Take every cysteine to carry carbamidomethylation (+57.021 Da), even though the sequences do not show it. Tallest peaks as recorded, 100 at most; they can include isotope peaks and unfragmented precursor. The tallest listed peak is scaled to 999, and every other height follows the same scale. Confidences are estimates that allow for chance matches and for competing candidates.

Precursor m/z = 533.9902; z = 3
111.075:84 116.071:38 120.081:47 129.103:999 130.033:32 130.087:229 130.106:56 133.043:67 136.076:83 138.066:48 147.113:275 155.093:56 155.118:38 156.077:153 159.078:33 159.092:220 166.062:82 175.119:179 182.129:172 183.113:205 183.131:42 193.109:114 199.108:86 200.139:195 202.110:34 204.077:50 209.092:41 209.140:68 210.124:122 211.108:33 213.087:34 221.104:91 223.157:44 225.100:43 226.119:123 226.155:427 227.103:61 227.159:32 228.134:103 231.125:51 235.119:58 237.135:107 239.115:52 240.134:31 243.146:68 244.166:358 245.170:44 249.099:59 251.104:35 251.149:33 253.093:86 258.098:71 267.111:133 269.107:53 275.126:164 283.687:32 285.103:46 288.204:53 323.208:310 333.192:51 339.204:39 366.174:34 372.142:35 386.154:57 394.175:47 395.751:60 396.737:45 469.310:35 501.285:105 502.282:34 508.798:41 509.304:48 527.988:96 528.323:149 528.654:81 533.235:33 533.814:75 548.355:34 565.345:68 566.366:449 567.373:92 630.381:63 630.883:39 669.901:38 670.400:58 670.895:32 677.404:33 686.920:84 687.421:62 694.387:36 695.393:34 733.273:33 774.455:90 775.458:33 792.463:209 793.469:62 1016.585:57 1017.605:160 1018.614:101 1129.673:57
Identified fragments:
y_1 +K	147.11
y_2 +P	244.17
y_4 +PK	469.31
y_5 +P	566.37
y_5^2	283.69
y_7 +PE	792.46
y_7^2	396.74
y_9 +PK	1017.61
y_9^2	509.30
y_11^2 +NK	630.38
y_12^2 +I	686.92
b_2 +QV	228.13
y_1-H2O	129.10
y_1-NH3	130.09
y_2-H2O	226.16
y_6-H2O	677.40
y_6-H2O^2	339.20
y_7-H2O	774.46
b_2-H2O	210.12
b_2-NH3	211.11
b_3-H2O	323.21
b_5-H2O	565.35
b_7-H2O^2	395.75
b_9-H2O	1016.59
b_9-H2O^2	508.80
b_12-H2O^2	669.90
a_2	200.14
precursor-H2O^3	527.99
y_1-H2O+i	130.11
y_2-H2O+i	227.16
y_2+i	245.17
precursor-H2O^3+i	528.32
precursor-H2O^3+2i	528.65
y_5+i	567.37
y_11^2+i	630.88
b_12-H2O^2+i	670.40
y_12^2+i	687.42
y_7-H2O+i	775.46
y_7+i	793.47
y_9+i	1018.61
Candidate: QVINKPKPEPPKPK (99%)
PTMs: none | Error: -1.3 ppm | Explained intensity: 57% | Backbone bonds with an ion: 8 of 13 | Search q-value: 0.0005 | Source protein: DnaK family protein (M513_01426, A0A085N7S7) | Organism: Trichuris suis | Precursor neutral mass: 1598.949 Da | Residues the ladder does not order: Q1-V2, N4-K5, P6-K7, P8-E9, P11-K12

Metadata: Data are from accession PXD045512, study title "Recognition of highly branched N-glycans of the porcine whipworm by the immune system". The sample derives from Trichuris suis. enzyme=trypsin. The peptides were measured on Q Exactive.